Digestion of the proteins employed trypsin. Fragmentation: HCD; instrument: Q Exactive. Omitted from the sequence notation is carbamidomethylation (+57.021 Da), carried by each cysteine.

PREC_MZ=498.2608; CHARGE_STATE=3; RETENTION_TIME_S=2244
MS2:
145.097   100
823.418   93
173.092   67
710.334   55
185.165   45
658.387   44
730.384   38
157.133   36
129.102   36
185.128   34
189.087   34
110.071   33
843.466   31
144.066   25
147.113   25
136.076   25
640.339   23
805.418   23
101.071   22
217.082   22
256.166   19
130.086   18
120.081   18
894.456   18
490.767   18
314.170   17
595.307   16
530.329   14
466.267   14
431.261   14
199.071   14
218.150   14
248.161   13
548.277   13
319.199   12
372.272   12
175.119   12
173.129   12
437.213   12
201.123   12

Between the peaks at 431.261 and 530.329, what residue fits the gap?
The spacing comes out at 99.068. That corresponds to valine (V), residue mass 99.068.

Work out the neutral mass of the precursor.
M = (m/z − 1.00728) × 3 = 1491.761 Da.

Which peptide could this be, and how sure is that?
DTVTTGLM(ox)GAVNVAK [almost certain]

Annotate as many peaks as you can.
m/z 129.102: y1-H2O
m/z 130.086: y1-NH3
m/z 147.113: y1
m/z 189.087: a2
m/z 199.071: b2-H2O
m/z 201.123: y2-NH3
m/z 217.082: b2
m/z 218.150: y2
m/z 431.261: y4
m/z 530.329: y5
m/z 658.387: y7
m/z 805.418: y8

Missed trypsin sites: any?
No.